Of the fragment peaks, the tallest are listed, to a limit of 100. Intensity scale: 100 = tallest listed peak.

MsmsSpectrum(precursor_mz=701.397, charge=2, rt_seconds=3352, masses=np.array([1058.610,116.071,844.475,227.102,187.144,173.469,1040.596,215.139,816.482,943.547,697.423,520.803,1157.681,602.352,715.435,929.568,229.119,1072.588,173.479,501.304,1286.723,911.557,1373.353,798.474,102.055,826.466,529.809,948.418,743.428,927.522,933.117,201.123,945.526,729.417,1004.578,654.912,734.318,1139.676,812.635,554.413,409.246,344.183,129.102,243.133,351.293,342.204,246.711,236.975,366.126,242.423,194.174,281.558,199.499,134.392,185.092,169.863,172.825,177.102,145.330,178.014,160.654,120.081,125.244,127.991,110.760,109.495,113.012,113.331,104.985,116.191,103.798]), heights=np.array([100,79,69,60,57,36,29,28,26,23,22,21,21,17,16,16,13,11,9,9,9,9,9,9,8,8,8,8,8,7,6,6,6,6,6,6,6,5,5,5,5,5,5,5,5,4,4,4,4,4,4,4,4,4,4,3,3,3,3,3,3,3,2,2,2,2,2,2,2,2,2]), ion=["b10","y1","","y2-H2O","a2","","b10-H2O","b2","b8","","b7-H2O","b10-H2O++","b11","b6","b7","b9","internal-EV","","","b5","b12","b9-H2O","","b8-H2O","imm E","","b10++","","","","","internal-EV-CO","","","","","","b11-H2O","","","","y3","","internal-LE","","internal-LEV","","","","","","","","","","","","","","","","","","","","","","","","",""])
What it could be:
  TLTGKTITLEVEP	confident
Molecular formula: C62H108N14O22 | Neutral mass: 1400.779 Da | Order not shown by the fragments: T1-L2, T3-K5

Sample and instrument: The sample is from Homo sapiens. Sample conditions: material: B lymphoblastoid cells (EBV-transformed), HLA-DQ8 immunopurified peptides; extract: anti-HLA-DQ immunoaffinity, acid elution. Undigested sample; no protease applied. Mass spectrometer: Orbitrap Fusion.